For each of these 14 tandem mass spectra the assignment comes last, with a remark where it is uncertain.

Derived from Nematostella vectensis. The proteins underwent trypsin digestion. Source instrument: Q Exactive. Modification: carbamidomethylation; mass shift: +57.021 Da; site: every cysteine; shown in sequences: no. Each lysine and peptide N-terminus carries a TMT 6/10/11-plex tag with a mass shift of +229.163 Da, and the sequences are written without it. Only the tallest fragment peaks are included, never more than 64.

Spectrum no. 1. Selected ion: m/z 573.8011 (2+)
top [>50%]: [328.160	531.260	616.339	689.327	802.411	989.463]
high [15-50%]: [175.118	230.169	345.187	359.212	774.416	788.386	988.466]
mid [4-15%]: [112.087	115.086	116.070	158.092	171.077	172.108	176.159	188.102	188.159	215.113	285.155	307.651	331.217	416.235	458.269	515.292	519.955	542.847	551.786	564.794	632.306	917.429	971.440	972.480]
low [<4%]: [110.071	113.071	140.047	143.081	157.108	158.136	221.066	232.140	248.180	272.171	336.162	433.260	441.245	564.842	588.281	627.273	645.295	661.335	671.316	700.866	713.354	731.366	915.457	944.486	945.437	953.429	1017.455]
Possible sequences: {"EGDTGLP[Oxidation]GR": "strong, 90%"}
Intensity explained: 72%; Cleavages seen: 8 of 8
Peak identities:
y6 616.34
y3-NH3 328.16
b3 531.26
b5 689.33
b6 802.41
y1 175.12
a6 774.42
whole tag 230.17
y8 788.39
y3 345.19
b1 359.21
precursor-H2O++ 564.79
internal P[Oxidation]G 171.08
Imm-R-NH3 112.09
y1-NH3 158.09
a1 331.22
b8 972.48
y2-NH3 215.11
b4 632.31
y5 515.29
b2 416.24
y4 458.27
internal P[Oxidation]G-CO 143.08
y7 731.37
y1-H2O 157.11
y4-NH3 441.25
b5-H2O 671.32
b7 915.46
a5 661.34
y2 232.14
a8 944.49
y7-H2O 713.35

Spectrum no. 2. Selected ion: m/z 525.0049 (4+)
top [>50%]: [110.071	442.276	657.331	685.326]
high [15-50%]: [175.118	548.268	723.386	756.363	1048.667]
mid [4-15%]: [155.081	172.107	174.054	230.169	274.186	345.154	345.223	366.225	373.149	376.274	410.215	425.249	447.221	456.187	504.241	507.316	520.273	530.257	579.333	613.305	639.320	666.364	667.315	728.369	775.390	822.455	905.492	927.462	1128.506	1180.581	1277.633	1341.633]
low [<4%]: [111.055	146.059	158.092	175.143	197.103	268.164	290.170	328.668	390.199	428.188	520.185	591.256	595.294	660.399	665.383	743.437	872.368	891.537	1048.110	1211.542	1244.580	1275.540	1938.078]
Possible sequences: {"CGTHAPGW[Dioxidation]M[Oxidation]VGSHPGLR": "strong, 85%"}
Intensity explained: 77%; Cleavages seen: 14 of 16
Peak identities:
Imm-H 110.07
y4 442.28
a4 657.33
b4 685.33
b3 548.27
y7 723.39
b5 756.36
y1 175.12
y12-CH4SO 1277.63
internal PGW[Dioxidation] 373.15
whole tag 230.17
b8 1128.51
b4-H2O 667.32
y4-NH3 425.25
y12 1341.63
a3 520.27
y5 579.33
b3-H2O 530.26
internal PG 155.08
y3 345.22
y8 822.46
y6 666.36
y11-CH4SO 1180.58
y9-CH4SO 905.49
a5 728.37
b2 447.22
internal PGW[Dioxidation]M[Oxidation] 520.19
b9-CH4SO 1211.54
b1 390.20
b9 1275.54
y5++ 290.17
internal PGL 268.16
y11 1244.58
y1-NH3 158.09

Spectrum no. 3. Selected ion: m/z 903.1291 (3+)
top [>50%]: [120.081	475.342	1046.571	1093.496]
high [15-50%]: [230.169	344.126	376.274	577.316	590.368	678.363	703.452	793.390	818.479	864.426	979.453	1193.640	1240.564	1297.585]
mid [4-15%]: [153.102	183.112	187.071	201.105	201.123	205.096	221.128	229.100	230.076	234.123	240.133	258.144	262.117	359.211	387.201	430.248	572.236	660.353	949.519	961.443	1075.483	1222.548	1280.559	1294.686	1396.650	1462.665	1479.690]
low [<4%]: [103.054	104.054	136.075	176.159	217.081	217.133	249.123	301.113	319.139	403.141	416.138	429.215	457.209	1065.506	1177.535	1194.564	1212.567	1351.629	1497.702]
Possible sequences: {"EAFTDADNFGVTFP[Oxidation]MDLDVK as its M+1 isotope": "strong, 85%", "EAFTDADNFGVTFPM[Oxidation]DLDVK as its M+1 isotope": "very weak, 5%"}
Intensity explained: 77%; Cleavages seen: 18 of 19
Peak identities (first sequence):
Imm-F 120.08
y2 475.34
b8 1093.50
y1 376.27
b7 979.45
b5 793.39
b9 1240.56
b3 577.32
y4 703.45
b6 864.43
whole tag 230.17
y3 590.37
y5 818.48
b10 1297.59
b4 678.36
b10-NH3 1280.56
b2 430.25
internal GVT-H2O 240.13
y6 949.52
b1 359.21
internal GVT 258.14
internal DN 230.08
b8-H2O 1075.48
internal FT-CO 221.13
b7-H2O 961.44
internal VT 201.12
internal DA 187.07
internal NF 262.12
b9-H2O 1222.55
internal NF-CO 234.12
b11 1396.65
b4-H2O 660.35
b12-H2O 1479.69
internal VT-H2O 183.11
internal FG 205.10
internal ADN 301.11
a9 1212.57
b12 1497.70
y17++ 1065.51
Imm-M 104.05
internal TDAD 403.14
internal TD 217.08
internal NFG 319.14
internal FT 249.12
internal DADN 416.14

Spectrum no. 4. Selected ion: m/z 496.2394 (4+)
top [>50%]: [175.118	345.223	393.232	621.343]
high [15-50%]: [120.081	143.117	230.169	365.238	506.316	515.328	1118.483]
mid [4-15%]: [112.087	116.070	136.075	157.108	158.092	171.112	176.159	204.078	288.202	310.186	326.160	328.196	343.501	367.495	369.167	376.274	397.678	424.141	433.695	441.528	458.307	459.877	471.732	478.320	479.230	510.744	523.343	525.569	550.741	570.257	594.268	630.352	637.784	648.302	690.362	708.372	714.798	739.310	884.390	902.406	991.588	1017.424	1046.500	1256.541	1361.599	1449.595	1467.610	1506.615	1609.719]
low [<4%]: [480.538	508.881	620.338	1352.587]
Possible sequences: {"YLDSSGIDFSDGIGLR with a calcium ion in place of two protons (+37.947 Da); the site is not settled": "strong, 90%"}
Peak identities:
y3 345.22
b1 393.23
y1 175.12
b3 621.34
b2 506.32
internal GI-CO 143.12
y5 515.33
whole tag 230.17
Imm-F 120.08
b8 1118.48
a1 365.24
y1-NH3 158.09
y9 1017.42
y4 458.31
y3-NH3 328.20
internal GI 171.11
Imm-R-NH3 112.09
b11 1467.61
y2 288.20
b4-H2O 690.36
a2 478.32
b4 708.37
Imm-Y 136.08
b11-H2O 1449.60
y6 630.35
y11++ 594.27
y13 1361.60
y12++ 637.78
y1-H2O 157.11
b12-H2O 1506.62
b10 1352.59

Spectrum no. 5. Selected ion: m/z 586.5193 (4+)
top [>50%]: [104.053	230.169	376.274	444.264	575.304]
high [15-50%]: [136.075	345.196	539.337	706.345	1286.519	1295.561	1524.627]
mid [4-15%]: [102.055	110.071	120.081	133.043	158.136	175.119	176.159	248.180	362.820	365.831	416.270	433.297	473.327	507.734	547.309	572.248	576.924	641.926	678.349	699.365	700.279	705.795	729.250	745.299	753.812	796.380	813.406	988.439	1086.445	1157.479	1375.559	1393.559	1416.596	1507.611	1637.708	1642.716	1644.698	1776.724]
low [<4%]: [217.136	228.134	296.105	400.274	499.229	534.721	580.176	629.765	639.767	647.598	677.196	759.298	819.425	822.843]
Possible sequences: {"DVMMINDAEMINCYK, carrying a calcium ion in place of two protons (+37.947 Da) at an undetermined site": "strong, 90%"}
Peak identities:
b3 575.30
Imm-M 104.05
y1 376.27
b2 444.26
whole tag 230.17
b4 706.35
y2 539.34
b1 345.20
y10 1524.63
b9 1286.52
Imm-Y 136.08
b7 1086.45
y10-NH3 1507.61
a2 416.27
y3 699.37
a3 547.31
b12 1644.70
a4 678.35
b8 1157.48
y4-NH3 796.38
y9-NH3 1393.56
y4 813.41
y9++ 705.80
Imm-E 102.06
y11 1637.71
Imm-C(cam) 133.04
y10-H2O++ 753.81
internal IN 228.13
b5 819.43

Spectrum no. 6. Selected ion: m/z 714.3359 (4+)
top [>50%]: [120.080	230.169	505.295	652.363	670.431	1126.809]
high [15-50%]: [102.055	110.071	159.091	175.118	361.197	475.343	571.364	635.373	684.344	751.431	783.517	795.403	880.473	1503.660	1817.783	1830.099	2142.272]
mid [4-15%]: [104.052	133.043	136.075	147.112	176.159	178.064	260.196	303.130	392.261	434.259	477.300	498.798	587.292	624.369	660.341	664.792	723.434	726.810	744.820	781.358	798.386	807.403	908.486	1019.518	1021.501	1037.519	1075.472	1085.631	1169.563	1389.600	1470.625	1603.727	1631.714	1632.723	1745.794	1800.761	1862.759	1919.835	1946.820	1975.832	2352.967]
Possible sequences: {"GFAFVELNNEDQADELCCVK with a potassium ion in place of a proton (+37.956 Da); the site is not settled": "strong, 90%"}
Peak identities:
b4 652.36
Imm-F 120.08
b3 505.30
whole tag 230.17
b14 1817.78
y3 635.37
b6 880.47
y2 475.34
b5 751.43
Imm-E 102.06
y4 795.40
b11 1503.66
a4 624.37
Imm-C(cam) 133.04
b2 434.26
b12 iso1 1632.72
y6-H2O 1019.52
b15 1946.82
y5 908.49
b14-NH3 1800.76
b12 1631.71
a12 1603.73
y6 1037.52
a3 477.30
a5 723.43

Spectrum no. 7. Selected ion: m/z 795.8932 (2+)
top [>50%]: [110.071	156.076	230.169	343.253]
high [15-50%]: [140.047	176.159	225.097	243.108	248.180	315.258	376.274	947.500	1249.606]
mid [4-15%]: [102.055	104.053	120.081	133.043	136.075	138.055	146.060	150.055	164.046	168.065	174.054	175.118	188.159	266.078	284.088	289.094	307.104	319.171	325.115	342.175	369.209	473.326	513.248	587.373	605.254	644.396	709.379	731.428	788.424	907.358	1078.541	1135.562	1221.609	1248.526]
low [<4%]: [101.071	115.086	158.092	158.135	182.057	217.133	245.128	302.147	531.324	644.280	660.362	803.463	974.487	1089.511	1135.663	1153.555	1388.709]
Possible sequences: {"IPFGSTDMGNVSH": "very strong, 99%"}
Intensity explained: 62%; Cleavages seen: 10 of 12
Peak identities:
whole tag 230.17
y1 156.08
Imm-H 110.07
b1 343.25
y2 243.11
a1 315.26
b7 947.50
y2-H2O 225.10
b10 1249.61
Imm-F 120.08
b9 1135.56
Imm-M 104.05
internal PFGSTD 605.25
b3 587.37
y12 1248.53
b5 731.43
y3 342.18
b4 644.40
a10 1221.61
b8 1078.54
internal PF-CO 217.13
y6 644.28
internal PF 245.13
internal PFG 302.15

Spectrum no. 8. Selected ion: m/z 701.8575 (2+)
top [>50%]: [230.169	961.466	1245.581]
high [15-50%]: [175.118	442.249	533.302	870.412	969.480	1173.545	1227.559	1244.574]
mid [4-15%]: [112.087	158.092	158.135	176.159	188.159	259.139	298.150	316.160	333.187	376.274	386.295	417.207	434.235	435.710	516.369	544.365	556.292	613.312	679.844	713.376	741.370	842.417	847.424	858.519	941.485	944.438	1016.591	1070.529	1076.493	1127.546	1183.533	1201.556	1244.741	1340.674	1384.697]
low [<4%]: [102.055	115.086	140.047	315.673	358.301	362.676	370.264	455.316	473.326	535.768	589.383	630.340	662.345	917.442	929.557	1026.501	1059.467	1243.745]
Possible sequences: {"PDNGQEVTGTR": "very strong, 99%"}
Intensity explained: 54%; Cleavages seen: 10 of 10
Peak identities:
whole tag 230.17
y9 961.47
b2 442.25
b6 870.41
y1 175.12
y5 533.30
b7 969.48
b5 741.37
y1-NH3 158.09
y8 847.42
y3-NH3 316.16
y4-NH3 417.21
b3 556.29
y10 1076.49
y9-NH3 944.44
a6 842.42
b4 613.31
Imm-R-NH3 112.09
y2-NH3 259.14
y3 333.19
y4 434.24
b8 1070.53
a7 941.49
b9 1127.55
a5 713.38
Imm-E 102.06
y6 662.35
y10-NH3 1059.47

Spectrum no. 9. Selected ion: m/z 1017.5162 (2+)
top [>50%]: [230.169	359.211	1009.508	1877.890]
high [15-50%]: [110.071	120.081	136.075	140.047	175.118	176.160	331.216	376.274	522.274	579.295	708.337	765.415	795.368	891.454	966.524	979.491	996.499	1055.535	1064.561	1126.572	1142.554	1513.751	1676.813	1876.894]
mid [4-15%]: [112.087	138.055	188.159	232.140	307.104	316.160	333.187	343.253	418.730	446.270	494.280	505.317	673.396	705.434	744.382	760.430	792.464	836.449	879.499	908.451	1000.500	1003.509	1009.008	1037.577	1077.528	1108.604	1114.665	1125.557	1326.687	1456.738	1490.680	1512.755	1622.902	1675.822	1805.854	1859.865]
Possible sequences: {"EYGESIAYMSGAVLTGR as its M+1 isotope": "very strong, 99%"}
Intensity explained: 41%; Cleavages seen: 14 of 16
Peak identities:
whole tag 230.17
b1 359.21
y1 175.12
a1 331.22
b7 979.49
Imm-Y 136.08
b2 522.27
b4 708.34
b5 795.37
b8 1142.55
b3 579.30
y8 760.43
Imm-R-NH3 112.09
b6 908.45
y3-NH3 316.16
y2 232.14
y4 446.27
a2 494.28
y3 333.19
y7 673.40

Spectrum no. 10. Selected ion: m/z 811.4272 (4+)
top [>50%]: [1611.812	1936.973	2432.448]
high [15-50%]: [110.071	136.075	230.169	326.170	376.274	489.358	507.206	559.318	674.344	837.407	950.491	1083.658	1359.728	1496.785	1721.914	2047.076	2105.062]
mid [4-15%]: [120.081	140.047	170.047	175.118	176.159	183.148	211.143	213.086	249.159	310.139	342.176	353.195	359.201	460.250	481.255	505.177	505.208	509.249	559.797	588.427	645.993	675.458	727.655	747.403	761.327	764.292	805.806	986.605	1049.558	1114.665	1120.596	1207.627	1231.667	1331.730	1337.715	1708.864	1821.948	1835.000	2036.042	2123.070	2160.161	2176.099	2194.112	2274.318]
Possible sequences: {"FDDGD[Dehydrated]KIQHDPLDVSAVIYDVTPSR": "very weak, 30%", "FD[Dehydrated]DGDKIQHDPLDVSAVIYDVTPSR": "very weak, 30%", "FDD[Dehydrated]GDKIQHDPLDVSAVIYDVTPSR": "very weak, 30%"}
Peak identities (first sequence):
b10 1611.81
b13 1936.97
y7 837.41
b15-H2O 2105.06
Imm-H 110.07
b8 1359.73
y5 559.32
whole tag 230.17
y8 950.49
y6 674.34
b9 1496.79
Imm-Y 136.08
internal DPL 326.17
b15 2123.07
y9 1049.56
y1 175.12
b16-H2O 2176.10
b7 1231.67
b16 2194.11
y11 1207.63
y4 460.25
b14 2036.04
y3 359.20
internal DP 213.09
y3-NH3 342.18
b6++ 559.80
Imm-F 120.08
b12 1821.95
b11 1708.86
b5 761.33
internal PL-CO 183.15
y10 1120.60
a8 1331.73
internal PL 211.14

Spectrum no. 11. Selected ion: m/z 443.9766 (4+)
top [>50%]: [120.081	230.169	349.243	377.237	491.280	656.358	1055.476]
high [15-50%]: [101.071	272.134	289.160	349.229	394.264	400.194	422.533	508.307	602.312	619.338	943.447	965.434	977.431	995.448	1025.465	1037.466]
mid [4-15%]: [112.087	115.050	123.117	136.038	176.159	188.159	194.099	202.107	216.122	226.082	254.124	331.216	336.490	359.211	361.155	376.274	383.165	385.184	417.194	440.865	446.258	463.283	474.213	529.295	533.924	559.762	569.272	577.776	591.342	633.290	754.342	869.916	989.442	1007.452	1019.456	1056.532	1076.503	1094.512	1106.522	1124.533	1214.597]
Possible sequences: unidentified

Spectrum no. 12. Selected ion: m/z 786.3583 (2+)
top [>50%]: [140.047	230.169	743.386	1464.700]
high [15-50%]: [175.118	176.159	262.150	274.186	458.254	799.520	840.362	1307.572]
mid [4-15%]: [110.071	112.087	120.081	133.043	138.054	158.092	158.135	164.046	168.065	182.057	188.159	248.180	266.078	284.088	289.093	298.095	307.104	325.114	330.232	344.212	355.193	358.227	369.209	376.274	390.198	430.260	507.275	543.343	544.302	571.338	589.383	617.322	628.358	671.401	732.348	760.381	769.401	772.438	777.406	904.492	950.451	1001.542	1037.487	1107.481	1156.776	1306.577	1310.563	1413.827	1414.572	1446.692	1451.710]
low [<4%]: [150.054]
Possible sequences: {"CLNN[Deamidated]GFCVDSR": "weak, 60%"}
Peak identities:
whole tag 230.17
y2 262.15
y1 175.12
y7 840.36
b4 732.35
Imm-C(cam) 133.04
b1 390.20
Imm-R-NH3 112.09
y1-NH3 158.09
b9 1310.56
Imm-F 120.08
b3 617.32

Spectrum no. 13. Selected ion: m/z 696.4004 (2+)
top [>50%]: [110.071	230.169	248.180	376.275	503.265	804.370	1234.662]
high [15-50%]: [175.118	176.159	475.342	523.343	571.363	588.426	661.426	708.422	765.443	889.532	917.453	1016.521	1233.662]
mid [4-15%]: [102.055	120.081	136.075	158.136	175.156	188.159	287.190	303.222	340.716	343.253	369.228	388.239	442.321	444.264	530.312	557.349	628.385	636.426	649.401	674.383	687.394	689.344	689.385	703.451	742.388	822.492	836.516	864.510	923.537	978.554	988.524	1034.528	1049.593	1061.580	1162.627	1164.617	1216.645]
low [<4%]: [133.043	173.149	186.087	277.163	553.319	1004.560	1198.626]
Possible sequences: not identified

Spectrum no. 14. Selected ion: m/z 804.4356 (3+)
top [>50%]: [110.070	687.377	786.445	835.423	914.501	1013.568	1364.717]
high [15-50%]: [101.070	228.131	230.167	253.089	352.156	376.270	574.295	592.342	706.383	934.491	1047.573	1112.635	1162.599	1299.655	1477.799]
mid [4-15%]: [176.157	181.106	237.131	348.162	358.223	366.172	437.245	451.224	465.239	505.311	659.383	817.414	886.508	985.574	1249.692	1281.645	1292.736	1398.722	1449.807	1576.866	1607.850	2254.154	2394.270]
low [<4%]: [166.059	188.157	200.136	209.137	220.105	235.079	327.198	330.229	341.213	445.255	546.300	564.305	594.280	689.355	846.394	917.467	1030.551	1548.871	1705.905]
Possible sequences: {"QSEIVQVVHDLVENSEK": "strong, 90%"}
Intensity explained: 95%; Cleavages seen: 16 of 16
Peak identities:
Imm-H 110.07
b6 914.50
b5 786.45
b10 1364.72
b4 687.38
b7 1013.57
y5 835.42
internal HD 253.09
b8 1112.64
y6 934.49
y4 706.38
whole tag 230.17
b3 574.30
y8 1162.60
y1 376.27
y9 1299.66
y7 1047.57
Imm-Q 101.07
y3 592.34
internal VQ 228.13
b11 1477.80
internal VHD 352.16
y2 505.31
b9 1249.69
internal HDL 366.17
internal VHDL 465.24
b1 358.22
internal VH 237.13
y5-H2O 817.41
y12-H2O 1607.85
y10 1398.72
a11 1449.81
b12 1576.87
a6 886.51
a4 659.38
internal VVHD 451.22
a7 985.57
y9-H2O 1281.65
b2 445.26
y4-NH3 689.36
a1 330.23
internal VQ-CO 200.14
internal VH-CO 209.14
a3 546.30
y7-NH3 1030.55
a12 1548.87
b13 1705.91
internal VQV 327.20
y6-NH3 917.47
internal IVQ 341.21